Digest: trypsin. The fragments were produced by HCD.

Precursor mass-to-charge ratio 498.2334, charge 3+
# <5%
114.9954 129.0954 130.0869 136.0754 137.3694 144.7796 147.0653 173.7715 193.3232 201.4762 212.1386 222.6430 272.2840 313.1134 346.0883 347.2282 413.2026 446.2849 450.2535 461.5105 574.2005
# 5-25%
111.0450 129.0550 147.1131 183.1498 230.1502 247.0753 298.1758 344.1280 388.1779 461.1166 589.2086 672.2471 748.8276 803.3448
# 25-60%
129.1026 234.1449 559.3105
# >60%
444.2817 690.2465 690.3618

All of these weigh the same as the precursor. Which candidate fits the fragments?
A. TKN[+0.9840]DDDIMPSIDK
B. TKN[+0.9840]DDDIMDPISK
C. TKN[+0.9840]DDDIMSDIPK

The answer is B. b and y ions with a match: 6 for A, 10 for B and 6 for C.

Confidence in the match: 99%
Peak labels: y1-H2O at 129.1026; y1-NH3 at 130.0869; y1 at 147.1131; b2-H2O at 212.1386; y4(2+) at 222.6430; b2 at 230.1502; y2 at 234.1449; int MD at 247.0753; int PIS at 298.1758; int MDP at 344.1280; int N[+0.9840]DD at 346.0883; y3 at 347.2282; int DPIS at 413.2026; y4 at 444.2817; int N[+0.9840]DDD at 461.1166; y5 at 559.3105; b6-H2O at 672.2471; b6 at 690.2465; y6 at 690.3618; b7 at 803.3448